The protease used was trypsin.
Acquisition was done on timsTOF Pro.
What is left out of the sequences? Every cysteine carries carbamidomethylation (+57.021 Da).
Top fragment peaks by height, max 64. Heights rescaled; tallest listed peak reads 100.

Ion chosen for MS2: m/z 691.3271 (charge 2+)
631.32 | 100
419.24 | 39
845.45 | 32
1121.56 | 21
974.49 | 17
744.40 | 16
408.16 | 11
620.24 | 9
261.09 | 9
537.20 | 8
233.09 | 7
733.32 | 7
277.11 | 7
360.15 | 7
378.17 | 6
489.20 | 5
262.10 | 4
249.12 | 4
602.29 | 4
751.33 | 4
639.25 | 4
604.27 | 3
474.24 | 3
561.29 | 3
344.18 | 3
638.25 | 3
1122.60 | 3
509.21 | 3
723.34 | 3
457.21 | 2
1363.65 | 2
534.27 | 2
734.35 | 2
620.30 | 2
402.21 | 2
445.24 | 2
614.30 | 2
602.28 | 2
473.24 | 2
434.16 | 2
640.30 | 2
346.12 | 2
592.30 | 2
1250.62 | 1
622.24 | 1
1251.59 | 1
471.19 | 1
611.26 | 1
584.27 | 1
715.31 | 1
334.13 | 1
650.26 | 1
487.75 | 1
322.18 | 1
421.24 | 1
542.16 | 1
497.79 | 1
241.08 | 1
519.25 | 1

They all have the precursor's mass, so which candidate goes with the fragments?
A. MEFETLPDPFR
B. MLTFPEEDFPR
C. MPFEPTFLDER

A, MEFETLPDPFR.

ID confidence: 0.99
Matched peaks:
| m/z | ion |
|---|---|
| 631.32 | y5 |
| 419.24 | y3 |
| 845.45 | y7 |
| 1121.56 | y9 |
| 974.49 | y8 |
| 744.40 | y6 |
| 408.16 | b3 |
| 620.24 | b5-18 |
| 261.09 | b2 |
| 537.20 | b4 |
| 233.09 | a2 |
| 733.32 | b6-18 |
| 360.15 | internal-DPF |
| 378.17 | internal-FET |
| 751.33 | b6 |
| 561.29 | y9^2+ |
| 344.18 | internal-ETL |
| 638.25 | b5 |
| 509.21 | a4 |
| 723.34 | a6 |
| 457.21 | internal-PDPF |
| 534.27 | y4 |
| 402.21 | y3-17 |
| 614.30 | y5-17 |
| 1250.62 | y10 |
| 487.75 | y8^2+ |
| 322.18 | y2 |